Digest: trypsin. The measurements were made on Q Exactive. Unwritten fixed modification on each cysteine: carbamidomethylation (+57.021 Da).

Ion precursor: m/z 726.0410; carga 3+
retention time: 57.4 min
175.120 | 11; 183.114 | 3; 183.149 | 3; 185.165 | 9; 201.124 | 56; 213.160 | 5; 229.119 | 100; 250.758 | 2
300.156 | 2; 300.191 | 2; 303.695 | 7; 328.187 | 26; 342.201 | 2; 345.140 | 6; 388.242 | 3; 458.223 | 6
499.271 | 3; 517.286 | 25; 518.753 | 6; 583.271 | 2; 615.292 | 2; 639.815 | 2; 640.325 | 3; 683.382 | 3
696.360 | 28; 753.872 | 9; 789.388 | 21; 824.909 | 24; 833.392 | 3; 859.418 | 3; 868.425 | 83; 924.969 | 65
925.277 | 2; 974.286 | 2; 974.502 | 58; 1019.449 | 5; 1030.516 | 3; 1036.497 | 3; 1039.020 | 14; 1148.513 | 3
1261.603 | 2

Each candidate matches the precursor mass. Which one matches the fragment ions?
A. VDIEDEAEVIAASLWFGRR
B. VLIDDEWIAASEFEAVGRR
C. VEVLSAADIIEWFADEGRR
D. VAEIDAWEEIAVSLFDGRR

C
Ion types: b and y; matched: 5 for A, 5 for B, 17 for C and 6 for D.

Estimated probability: 99%
Fragment assignments: y1 175.120, internal-VL-28 185.165, a2 201.124, internal-VL 213.160, b2 229.119, internal-ADI 300.156, a3 300.191, b3 328.187, internal-EVL 342.201, internal-SAAD 345.140, y3 388.242, y4-18 499.271, y4 517.286, y8(2+) 518.753, y9(2+) 583.271, y5-17 615.292, y10(2+) 639.815, y11(2+) 696.360, y12(2+) 753.872, y13(2+) 789.388, y14(2+) 824.909, y7-17 833.392, y15-18(2+) 859.418, y15(2+) 868.425, y16(2+) 924.969, y17(2+) 974.502, y18-17(2+) 1030.516, y8 1036.497, y18(2+) 1039.020, y9-17 1148.513, y10-17 1261.603